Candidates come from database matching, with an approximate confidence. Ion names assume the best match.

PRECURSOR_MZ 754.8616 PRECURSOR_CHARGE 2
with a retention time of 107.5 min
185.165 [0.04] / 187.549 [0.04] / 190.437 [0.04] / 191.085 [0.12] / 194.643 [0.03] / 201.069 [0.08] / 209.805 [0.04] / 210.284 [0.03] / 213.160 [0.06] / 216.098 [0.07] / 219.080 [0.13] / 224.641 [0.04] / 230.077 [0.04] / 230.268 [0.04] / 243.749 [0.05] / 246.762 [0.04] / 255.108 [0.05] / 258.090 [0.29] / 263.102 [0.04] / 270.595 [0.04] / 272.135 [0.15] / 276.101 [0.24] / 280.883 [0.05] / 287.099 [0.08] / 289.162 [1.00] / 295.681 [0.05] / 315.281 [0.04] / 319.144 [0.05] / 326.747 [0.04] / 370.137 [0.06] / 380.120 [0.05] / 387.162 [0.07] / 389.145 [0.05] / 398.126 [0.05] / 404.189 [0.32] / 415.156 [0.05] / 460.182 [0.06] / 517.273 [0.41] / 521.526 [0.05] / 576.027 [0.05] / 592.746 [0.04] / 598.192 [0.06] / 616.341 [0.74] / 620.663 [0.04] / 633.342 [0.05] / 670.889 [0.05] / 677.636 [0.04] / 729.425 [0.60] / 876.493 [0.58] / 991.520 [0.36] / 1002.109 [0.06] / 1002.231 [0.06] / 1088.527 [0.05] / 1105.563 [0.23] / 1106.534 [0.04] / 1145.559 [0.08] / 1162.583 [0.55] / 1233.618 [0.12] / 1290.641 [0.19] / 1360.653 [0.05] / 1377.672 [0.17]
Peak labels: int(IV-CO) at 185.165 | a2 at 191.085 | b2-H2O at 201.069 | int(IV) at 213.160 | int(SGA) at 216.098 | b2 at 219.080 | int(ND) at 230.077 | b3-H2O at 258.090 | int(DF) at 263.102 | y2-NH3 at 272.135 | b3 at 276.101 | int(GND) at 287.099 | y2 at 289.162 | y3-NH3 at 387.162 | y3 at 404.189 | y4 at 517.273 | y5 at 616.341 | y6 at 729.425 | y7 at 876.493 | y8 at 991.520 | y9 at 1105.563 | y10-NH3 at 1145.559 | y10 at 1162.583 | y11 at 1233.618 | y12 at 1290.641 | y13-NH3 at 1360.653 | y13 at 1377.672
Leading candidate: MSGAGNDFIVIDNR (confidence 99%)
Mass error: -0.2 ppm
Explained intensity: 81%
Bond coverage: 12 of 13
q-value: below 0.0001
Species: Chlorobaculum tepidum
Residues the ladder does not order: N13-R14

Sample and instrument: Sample from Chlorobaculum tepidum TLS. Sample conditions: material: whole cell lysate; time: 20 hours post incubation. The protein sample was treated with trypsin for digestion. Precursors were fragmented using HCD.